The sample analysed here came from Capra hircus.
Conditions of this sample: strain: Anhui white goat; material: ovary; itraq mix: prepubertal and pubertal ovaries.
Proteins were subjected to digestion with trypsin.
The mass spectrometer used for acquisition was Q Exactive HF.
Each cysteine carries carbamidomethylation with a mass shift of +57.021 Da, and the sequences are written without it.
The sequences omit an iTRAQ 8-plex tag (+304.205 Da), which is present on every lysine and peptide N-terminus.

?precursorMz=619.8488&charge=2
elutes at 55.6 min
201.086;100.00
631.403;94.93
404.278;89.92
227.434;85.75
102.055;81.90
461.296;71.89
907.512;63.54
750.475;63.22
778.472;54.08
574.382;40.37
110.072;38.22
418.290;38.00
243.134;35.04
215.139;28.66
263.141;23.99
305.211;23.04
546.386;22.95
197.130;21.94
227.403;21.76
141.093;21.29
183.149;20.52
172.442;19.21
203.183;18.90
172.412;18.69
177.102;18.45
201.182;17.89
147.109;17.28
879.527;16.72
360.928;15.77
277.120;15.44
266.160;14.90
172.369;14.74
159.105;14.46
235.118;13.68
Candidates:
1. VGLGFELEA (0.98)
Mods: only the fixed ones; Formula: C50[13C]7H91N12[15N]O17; Monoisotopic mass: 1237.6861 Da; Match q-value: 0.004; Measured neutral mass: 1237.683 Da
Peak annotations: 404.278 = b1 +V; 461.296 = b2 +G; 574.382 = b3 +L; 631.403 = b4 +G; 778.472 = b5 +F; 907.512 = b6 +E; 201.086 = y2-H2O; 546.386 = a3; 750.475 = a5; 215.139 = internal EL-CO; 243.134 = internal EL; 102.055 = imm. E; 305.211 = whole tag